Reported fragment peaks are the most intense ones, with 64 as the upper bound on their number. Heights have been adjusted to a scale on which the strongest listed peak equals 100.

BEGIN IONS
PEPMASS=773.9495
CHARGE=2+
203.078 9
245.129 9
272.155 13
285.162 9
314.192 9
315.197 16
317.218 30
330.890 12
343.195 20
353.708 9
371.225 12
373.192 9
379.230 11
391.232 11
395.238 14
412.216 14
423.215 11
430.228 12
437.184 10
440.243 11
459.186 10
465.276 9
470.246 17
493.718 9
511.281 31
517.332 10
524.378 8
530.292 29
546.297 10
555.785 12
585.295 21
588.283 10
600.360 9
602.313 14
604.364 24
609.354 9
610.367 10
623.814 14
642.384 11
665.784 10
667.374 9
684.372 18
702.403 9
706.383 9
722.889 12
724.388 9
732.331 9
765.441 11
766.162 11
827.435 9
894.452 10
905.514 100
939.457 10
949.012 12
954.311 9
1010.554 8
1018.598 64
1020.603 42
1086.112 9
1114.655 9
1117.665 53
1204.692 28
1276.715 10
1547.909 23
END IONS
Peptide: SALASVIMGLSTVLGK
Confidence: 90%
Modifications: none; Mass error: +2.9 ppm; Backbone bonds with an ion: 7 of 15; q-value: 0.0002; Taxon: Mus musculus; Order not shown by the fragments: S1-A4, M8-L10, T12-V13, L14-K16
What each peak is: {"y3": 317.218, "y5": 517.332, "y6": 604.364, "y9": 905.514, "y10": 1018.598, "y11": 1117.665, "y12": 1204.692, "b4": 343.195, "b5": 430.228, "b7": 642.384, "y8-NH3(2+)": 379.230, "b5-H2O": 412.216, "b6-H2O": 511.281, "parent-NH3(2+)": 765.441, "int(IM)": 245.129}

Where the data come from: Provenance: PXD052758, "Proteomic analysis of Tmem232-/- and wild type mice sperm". Source organism: Mus musculus. Conditions of this sample: material: sperm from caudal epididymis; time: 8 weeks old; multiplexed genotypes: Tmem232 knockout and wild type. Proteins were proteolysed with trypsin. Mass spectrometer used: timsTOF Pro. Fragments with a clear isotope pattern were recalculated as singly charged ions.